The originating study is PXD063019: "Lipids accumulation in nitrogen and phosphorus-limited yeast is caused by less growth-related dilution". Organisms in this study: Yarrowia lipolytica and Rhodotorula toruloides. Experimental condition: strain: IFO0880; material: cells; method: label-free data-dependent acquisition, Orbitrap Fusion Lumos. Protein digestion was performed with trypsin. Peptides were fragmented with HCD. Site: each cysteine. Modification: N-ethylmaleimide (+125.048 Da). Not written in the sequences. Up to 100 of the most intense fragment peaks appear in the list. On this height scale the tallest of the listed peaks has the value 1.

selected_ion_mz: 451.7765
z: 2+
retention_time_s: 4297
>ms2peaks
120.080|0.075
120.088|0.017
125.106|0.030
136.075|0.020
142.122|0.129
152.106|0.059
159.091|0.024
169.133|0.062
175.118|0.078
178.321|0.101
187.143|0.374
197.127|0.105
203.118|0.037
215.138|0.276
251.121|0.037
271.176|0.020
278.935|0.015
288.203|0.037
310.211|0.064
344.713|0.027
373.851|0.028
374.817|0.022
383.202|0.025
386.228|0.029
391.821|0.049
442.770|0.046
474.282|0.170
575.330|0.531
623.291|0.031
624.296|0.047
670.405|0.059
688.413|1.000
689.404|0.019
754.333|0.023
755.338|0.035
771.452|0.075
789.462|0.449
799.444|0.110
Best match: LTLTWLR (high)
Modifications: none
Formula: C43H71N11O10
Monoisotopic mass: 901.5385 Da
Precursor mass error: -0.1 ppm
Explained intensity: 78%
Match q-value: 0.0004
Measured neutral mass: 901.538 Da
Order taken from the database: none
Labelled peaks: 175.118 (y1 +R) | 288.203 (y2 +L) | 474.282 (y3 +W) | 575.330 (y4 +T) | 688.413 (y5 +L) | 344.713 (y5^2) | 789.462 (y6 +T) | 215.138 (b2 +LT) | 271.176 (y2-NH3) | 670.405 (y5-H2O) | 771.452 (y6-H2O) | 386.228 (y6-H2O^2) | 197.127 (b2-H2O) | 310.211 (b3-H2O) | 187.143 (a2) | 442.770 (precursor-H2O^2) | 159.091 (imm(W))